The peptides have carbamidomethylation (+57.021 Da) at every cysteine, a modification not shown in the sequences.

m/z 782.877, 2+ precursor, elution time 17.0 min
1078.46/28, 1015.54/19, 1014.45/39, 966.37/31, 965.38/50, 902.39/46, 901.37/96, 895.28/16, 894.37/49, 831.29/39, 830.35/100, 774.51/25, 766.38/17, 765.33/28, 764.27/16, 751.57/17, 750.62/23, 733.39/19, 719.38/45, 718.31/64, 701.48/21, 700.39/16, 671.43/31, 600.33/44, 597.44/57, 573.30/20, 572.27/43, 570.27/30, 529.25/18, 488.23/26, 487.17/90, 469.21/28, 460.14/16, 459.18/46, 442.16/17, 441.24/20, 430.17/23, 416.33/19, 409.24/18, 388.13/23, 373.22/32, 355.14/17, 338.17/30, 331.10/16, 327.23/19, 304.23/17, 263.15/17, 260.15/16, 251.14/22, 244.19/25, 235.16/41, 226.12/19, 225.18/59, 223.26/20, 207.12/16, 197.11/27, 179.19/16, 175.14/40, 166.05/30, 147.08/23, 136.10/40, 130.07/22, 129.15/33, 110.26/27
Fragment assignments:
  147.08 y1 +K
  373.22 y3 +PE
  430.17 y4 +G
  894.37 y8
  965.38 y9 +A
  733.39 y13(2+)
  263.15 b2 +VY
  600.33 b5 +SHI
  671.43 b6 +A
  129.15 y1-H2O
  355.14 y3-H2O
  235.16 a2
  459.18 a4
  572.27 a5
  469.21 b4-H2O or y5-H2O
  487.17 y5 or b4
  1078.46 y10 or b9
  136.10 immonium Y
  895.28 y8 13C
  966.37 y9 13C
Possible sequences:
1. VYSHIAPYM[Oxidation]GGPEK, probability 0.99
Calculated mass: 1563.7392 Da
Intensity explained: 35%
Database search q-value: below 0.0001
Protein: Guanosine-inosine kinase (gsk, P0AEW8)
Location: 336-349
Measured neutral mass: 1563.739 Da

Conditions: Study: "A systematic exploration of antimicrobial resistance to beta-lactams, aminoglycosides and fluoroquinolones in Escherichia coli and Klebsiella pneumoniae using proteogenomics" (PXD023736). In terms of species, the sample is from Escherichia coli. Recorded for this sample: material: cell pellet; medium: Mueller-Hinton II broth; time: overnight culture. Proteolysis: trypsin. The fragmentation method was HCD, and the measurements were made on Orbitrap Fusion Lumos. The fragment scans are low resolution (about ±0.5 m/z).